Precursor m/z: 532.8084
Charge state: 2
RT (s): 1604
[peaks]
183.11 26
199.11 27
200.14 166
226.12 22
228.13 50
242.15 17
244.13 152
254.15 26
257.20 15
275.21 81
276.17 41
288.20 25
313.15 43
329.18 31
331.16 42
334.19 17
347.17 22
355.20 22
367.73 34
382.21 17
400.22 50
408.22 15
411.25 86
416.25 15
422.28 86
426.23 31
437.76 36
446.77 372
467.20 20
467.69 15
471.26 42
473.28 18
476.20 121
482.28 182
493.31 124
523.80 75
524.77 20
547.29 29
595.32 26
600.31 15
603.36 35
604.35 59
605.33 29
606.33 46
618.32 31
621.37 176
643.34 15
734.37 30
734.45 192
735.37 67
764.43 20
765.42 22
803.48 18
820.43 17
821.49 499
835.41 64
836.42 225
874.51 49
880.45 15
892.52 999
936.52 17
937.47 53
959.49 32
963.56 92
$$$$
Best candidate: TAASLQAFKK
ID confidence: 99%
Calculated monoisotopic mass: 1063.6026 Da
Explained intensity: 72%
Protein match: ATP synthase subunit d, mitochondrial (CTHT_0014470, G0S1Q8)
Species: Chaetomium thermophilum
Termini: one end was not made by the enzyme
What each peak is: y8 at 892.52 | y7 at 821.49 | y8 2+ at 446.77 | y6 at 734.45 | y9 2+ at 482.28 | y5 at 621.37 | b3 at 244.13 | y4 at 493.31 | y9 at 963.56 | y3 at 422.28 | y7 2+ at 411.25 | y2 at 275.21 | p-H2O 2+ at 523.80 | y5-NH3 at 604.35 | internal ASLQ at 400.22 | y8-H2O at 874.51 | b4-H2O at 313.15 | b4 at 331.16 | internal FK at 276.17 | y8-H2O 2+ at 437.76 | y6 2+ at 367.73 | b5-H2O at 426.23 | internal SLQ at 329.18 | b3-H2O at 226.12 | internal QAF at 347.17 | y7-H2O at 803.48 | y9-H2O 2+ at 473.28 | internal LQ at 242.15 | b7 at 643.34 | y2-H2O at 257.20

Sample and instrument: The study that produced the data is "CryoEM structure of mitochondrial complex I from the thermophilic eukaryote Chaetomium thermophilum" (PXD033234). organism=Thermochaetoides thermophila. Recorded for this sample: material: purified mitochondrial complex I. Digestion: trypsin. Instrument = Orbitrap Fusion Lumos; fragmentation = HCD.